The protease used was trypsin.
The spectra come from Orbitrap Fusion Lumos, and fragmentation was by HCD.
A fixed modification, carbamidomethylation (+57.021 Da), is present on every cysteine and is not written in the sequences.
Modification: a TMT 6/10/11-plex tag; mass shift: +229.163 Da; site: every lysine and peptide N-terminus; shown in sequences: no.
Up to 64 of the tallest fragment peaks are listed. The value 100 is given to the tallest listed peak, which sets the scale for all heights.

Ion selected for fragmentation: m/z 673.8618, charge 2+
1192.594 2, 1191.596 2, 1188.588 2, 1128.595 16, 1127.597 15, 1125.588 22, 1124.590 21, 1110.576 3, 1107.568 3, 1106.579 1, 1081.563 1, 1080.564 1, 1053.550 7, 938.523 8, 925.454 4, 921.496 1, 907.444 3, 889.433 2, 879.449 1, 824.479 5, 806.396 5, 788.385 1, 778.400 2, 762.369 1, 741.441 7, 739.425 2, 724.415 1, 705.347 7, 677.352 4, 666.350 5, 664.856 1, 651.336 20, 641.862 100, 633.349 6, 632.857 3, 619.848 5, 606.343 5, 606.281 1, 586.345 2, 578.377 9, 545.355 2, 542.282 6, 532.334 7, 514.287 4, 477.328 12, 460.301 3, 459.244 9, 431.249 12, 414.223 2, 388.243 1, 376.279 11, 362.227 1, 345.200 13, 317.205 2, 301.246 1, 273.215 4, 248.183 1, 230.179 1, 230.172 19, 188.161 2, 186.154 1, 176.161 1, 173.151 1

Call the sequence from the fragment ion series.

A neutral mass of 1345.709 Da follows from the precursor at m/z 673.8618 with charge 2+.

y ladder, starting at 19.018 for water plus a proton, read from the C-terminus:
y1 376.279: +357.261 = K(+229.16)
y2 477.328: +101.049 = T
y3 578.377: +101.049 = T
y4 741.441: +163.064 = Y
Delta mass, final y ion to intact peptide (MH+): 605.28 = a gap of unknown composition

b series, read from the N-terminus, starting from a proton (1.007):
b1 345.200: +344.193 = D with the terminal +229.16
b2 459.244: +114.044 = N
b3 606.281: +147.037 = M(+15.99)

Answer: the peptide is DNM(ox)YTTK, with calculated mass 1345.695 Da.

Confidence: 0.99
Fragment ions: [(641.862, "p-CH4SO²⁺"), (230.172, "tag ion"), (345.200, "b1"), (477.328, "y2"), (431.249, "a2"), (376.279, "y1"), (459.244, "b2"), (578.377, "y3"), (938.523, "y6-CH4SO"), (741.441, "y4"), (705.347, "b4-CH4SO"), (542.282, "b3-CH4SO"), (806.396, "b5-CH4SO"), (824.479, "y5-CH4SO"), (907.444, "b6-CH4SO"), (460.301, "y2-NH3"), (317.205, "a1"), (664.856, "p-H2O²⁺"), (606.281, "b3"), (724.415, "y4-NH3")]